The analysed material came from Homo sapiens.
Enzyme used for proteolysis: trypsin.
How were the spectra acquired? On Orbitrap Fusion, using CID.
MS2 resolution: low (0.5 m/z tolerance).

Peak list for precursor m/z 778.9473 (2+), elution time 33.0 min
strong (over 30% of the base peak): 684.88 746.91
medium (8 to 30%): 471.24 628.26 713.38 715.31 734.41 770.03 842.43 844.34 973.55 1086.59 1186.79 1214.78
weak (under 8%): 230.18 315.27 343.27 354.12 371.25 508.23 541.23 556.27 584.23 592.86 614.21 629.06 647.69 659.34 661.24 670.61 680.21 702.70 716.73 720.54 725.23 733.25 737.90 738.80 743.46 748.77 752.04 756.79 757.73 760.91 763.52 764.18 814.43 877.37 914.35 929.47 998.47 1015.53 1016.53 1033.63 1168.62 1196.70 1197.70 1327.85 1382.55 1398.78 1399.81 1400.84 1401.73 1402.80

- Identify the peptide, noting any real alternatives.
    [TMT6plex]-LQIEESSK[Acetyl]PVR - secure, 99%

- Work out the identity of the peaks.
  a1 315.27 | b1 343.27 | y3-NH3 354.12 | y3 371.25 | b2 471.24 | y4 541.23 | a3 556.27 | b3 584.23 | y5 628.26 | y5 13C 629.06 | b4 713.38 | y6 715.31 | p-H2O 2+ 770.03 | b5 842.43 | y7 844.34 | b6 929.47 | y8 973.55 | y9 1086.59 | b8-H2O 1168.62 | b8 1186.79 | y10-H2O 1196.70 | y10 1214.78 | b10 1382.55

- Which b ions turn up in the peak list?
  b1, b2, b3, b4, b5, b6, b8 and b10.

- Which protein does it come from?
  General transcription factor IIF subunit 2 (GTF2F2, P13984), residues 130 to 140.